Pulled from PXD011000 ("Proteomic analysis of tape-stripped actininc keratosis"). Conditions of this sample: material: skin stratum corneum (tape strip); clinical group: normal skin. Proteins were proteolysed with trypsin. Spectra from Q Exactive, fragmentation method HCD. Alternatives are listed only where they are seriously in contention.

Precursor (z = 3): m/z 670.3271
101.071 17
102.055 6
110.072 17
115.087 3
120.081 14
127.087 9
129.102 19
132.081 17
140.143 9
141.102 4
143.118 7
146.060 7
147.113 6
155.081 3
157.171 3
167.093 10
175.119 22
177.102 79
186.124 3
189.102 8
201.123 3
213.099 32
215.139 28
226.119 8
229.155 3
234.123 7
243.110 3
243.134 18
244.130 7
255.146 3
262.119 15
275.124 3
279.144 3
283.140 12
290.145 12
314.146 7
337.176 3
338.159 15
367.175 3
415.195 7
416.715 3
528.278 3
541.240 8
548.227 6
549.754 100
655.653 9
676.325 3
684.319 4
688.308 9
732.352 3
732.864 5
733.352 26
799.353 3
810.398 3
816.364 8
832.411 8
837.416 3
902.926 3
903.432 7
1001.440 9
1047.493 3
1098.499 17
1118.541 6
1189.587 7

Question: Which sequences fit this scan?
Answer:
1. [Carbamidomethyl]-FGQGVHHAASQVGKEEDR 0.85

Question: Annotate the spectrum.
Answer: Q immonium (101.071), E immonium (102.055), H immonium (110.072), F immonium (120.081), y1 (175.119), a1 (177.102), a2 (234.123), int(GQG) (243.110), b2 (262.119), y2 (290.145), y6^2+ (367.175), y7^2+ (416.715), y4 (548.227), y5 (676.325), y13^2+ (732.352), y6 (733.352), y15^2+ (810.398), y7 (832.411), y17^2+ (902.926), y9 (1047.493), y10 (1118.541), y11 (1189.587)

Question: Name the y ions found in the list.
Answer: y1, y2, y4, y5, y6, y7, y9, y10, y11, y13, y15 and y17.